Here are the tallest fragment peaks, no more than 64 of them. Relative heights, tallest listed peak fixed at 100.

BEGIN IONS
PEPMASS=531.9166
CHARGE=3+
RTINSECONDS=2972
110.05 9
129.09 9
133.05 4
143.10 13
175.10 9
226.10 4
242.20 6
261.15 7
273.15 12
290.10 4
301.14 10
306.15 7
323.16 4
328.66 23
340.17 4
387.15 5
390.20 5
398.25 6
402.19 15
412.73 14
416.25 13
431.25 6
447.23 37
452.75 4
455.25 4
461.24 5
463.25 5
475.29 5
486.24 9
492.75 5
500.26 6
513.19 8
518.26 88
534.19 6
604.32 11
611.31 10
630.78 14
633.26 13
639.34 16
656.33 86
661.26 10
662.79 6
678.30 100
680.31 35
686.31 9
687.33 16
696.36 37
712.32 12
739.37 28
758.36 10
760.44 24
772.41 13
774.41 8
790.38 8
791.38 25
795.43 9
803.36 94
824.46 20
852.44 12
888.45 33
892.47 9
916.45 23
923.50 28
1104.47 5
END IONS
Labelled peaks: 390.20 [y3 +NTR] | 447.23 [y4 +G] | 518.26 [y5 +A] | 678.30 [y6 +C(cam)] | 791.38 [y7 +L] | 662.79 [y11++] | 712.32 [y12++ +V] | 656.33 [b5] | 803.36 [b6 +M(ox)] | 402.19 [b6++] | 916.45 [b7 +L] | 500.26 [y5-H2O] | 1104.47 [y10-CH4SO] | 630.78 [y11-CH4SO++] | 739.37 [b6-CH4SO] | 534.19 [RDDM(ox) internal]
Best hit: (cam)-IVRDDM(ox)LC(cam)AGNTR
Probability: 85%
Mods: carbamidomethylation on the N-terminus, oxidation on M6 and carbamidomethylation on C8
Formula: C62H108N22O23S2
Share of listed intensity explained: 50%
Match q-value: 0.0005
Precursor neutral mass: 1592.728 Da
Order taken from the database: R3-D5, N11-R13

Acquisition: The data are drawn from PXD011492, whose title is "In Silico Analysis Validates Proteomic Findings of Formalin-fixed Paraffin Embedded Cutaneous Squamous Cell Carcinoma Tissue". The sample originates from Homo sapiens. Sample conditions: material: skin tissue, formalin-fixed paraffin-embedded, laser-capture microdissected; clinical group: cutaneous squamous cell carcinoma tumor. Digest: trypsin. Instrument for these spectra: LTQ Orbitrap.